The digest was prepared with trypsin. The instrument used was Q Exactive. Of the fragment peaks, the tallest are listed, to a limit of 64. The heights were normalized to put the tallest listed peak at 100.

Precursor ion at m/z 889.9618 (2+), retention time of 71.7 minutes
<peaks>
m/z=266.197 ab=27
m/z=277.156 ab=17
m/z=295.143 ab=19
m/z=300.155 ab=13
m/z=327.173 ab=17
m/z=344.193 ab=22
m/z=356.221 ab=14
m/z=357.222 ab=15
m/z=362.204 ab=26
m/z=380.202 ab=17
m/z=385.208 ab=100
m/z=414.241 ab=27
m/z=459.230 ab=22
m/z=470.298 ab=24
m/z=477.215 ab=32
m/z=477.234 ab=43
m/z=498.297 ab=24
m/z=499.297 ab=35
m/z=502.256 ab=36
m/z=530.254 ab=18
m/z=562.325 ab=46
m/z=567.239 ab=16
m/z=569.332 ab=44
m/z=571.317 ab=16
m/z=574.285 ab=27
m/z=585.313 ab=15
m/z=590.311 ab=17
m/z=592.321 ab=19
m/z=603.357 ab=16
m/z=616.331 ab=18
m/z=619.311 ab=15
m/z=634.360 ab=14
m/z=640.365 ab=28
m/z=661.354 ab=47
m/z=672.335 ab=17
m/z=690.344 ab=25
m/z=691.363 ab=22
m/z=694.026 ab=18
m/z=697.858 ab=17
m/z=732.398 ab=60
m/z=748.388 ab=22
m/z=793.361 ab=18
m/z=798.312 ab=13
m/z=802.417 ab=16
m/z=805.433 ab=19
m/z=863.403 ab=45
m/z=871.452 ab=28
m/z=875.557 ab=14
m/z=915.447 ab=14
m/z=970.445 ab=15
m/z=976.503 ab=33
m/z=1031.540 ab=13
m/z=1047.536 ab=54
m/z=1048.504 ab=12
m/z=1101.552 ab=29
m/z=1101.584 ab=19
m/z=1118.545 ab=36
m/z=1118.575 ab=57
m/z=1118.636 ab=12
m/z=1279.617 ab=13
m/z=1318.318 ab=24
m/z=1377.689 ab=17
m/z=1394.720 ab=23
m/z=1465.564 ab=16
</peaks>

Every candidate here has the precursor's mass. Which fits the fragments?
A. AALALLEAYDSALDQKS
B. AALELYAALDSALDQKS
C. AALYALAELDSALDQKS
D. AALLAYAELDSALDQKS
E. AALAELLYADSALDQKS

B, peptide AALELYAALDSALDQKS. For the b and y ions, the match counts are 8 for A, 15 for B, 10 for C, 10 for D and 9 for E.

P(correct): 99%
Fragment annotation: 277.156 -> internal LY; 300.155 -> internal ALD; 344.193 -> y3-18; 356.221 -> internal LEL; 362.204 -> y3; 385.208 -> b4; 470.298 -> a5; 477.234 -> y4; 498.297 -> b5; 590.311 -> y5; 661.354 -> b6; 697.858 -> y13^2; 732.398 -> b7; 748.388 -> y7; 863.403 -> y8; 976.503 -> y9; 1031.540 -> b10; 1047.536 -> y10; 1101.552 -> y11-17; 1118.575 -> b11; 1377.689 -> y13-17; 1394.720 -> y13